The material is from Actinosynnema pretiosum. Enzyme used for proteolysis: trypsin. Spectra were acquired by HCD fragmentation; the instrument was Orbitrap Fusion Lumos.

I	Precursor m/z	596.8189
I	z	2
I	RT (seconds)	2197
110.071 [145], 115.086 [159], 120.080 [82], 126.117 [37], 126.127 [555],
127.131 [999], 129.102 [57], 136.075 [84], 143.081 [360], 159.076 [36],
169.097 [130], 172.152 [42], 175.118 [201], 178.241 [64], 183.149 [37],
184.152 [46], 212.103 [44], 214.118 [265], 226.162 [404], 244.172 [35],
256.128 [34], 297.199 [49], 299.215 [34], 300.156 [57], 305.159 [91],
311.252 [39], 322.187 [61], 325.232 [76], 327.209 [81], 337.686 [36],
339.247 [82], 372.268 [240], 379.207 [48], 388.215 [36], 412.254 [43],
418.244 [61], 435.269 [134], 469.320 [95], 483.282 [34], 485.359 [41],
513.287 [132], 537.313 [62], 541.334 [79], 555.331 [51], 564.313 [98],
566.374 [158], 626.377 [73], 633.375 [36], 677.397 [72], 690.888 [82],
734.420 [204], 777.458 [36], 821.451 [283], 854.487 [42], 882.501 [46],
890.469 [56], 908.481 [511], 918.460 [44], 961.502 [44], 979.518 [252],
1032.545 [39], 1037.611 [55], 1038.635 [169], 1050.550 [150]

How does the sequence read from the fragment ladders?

The precursor has m/z 596.8189 and charge 2+, which gives a neutral mass of 1191.623 Da.

y series, read from the C-terminus, starting from water plus a proton (19.018):
y1 175.118: +156.100 = R
y2 322.187: +147.069 = F
y3 435.269: +113.082 = L/I
y4 564.313: +129.044 = E
y5 677.397: +113.084 = L/I
y6 734.420: +57.023 = G
y7 821.451: +87.031 = S
y8 908.481: +87.030 = S
y9 979.518: +71.037 = A
y10 1050.550: +71.032 = A
End of the y ladder to MH+: 142.08 = maybe A + A

Series: b; read from: N-terminus; start: a proton (1.007):
b2 143.081: +142.074 = maybe A + A
b3 214.118: +71.037 = A

These singly charged ions give only part of the sequence: [142.074]AASSGLELFR. Any L could be I.

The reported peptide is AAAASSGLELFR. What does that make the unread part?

142.074 = AA (calculated 142.074)
Calculated mass 1191.625 Da; observed 1191.623 Da.

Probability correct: 99%
Fragment matches: 115.086 -> a(2), 120.080 -> imm(F), 143.081 -> b(2), 175.118 -> y(1), 214.118 -> b(3), 300.156 -> GLE internal, 305.159 -> y(2)-NH3, 322.187 -> y(2), 418.244 -> y(3)-NH3, 435.269 -> y(3), 564.313 -> y(4), 677.397 -> y(5), 734.420 -> y(6), 821.451 -> y(7), 890.469 -> y(8)-H2O, 908.481 -> y(8), 961.502 -> y(9)-H2O, 979.518 -> y(9), 1032.545 -> y(10)-H2O, 1050.550 -> y(10)